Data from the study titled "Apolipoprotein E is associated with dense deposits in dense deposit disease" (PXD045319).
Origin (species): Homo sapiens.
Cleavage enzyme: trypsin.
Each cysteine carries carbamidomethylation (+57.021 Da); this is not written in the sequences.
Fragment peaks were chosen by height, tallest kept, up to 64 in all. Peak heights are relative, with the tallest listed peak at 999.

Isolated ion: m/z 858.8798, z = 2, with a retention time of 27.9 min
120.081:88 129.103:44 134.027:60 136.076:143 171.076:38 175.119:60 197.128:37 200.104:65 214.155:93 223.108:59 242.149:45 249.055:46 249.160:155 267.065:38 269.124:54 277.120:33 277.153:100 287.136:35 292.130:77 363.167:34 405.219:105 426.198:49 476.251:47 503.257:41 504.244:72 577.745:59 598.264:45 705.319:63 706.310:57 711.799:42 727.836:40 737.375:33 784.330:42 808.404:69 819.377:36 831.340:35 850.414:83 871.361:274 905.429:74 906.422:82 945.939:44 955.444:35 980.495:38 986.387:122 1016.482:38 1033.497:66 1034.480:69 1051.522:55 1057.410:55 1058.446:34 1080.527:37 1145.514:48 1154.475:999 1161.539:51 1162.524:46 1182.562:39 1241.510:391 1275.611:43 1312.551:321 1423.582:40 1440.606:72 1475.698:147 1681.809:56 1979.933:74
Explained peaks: none made
Sequences that fit: unknown
Observed mass: 1715.745 Da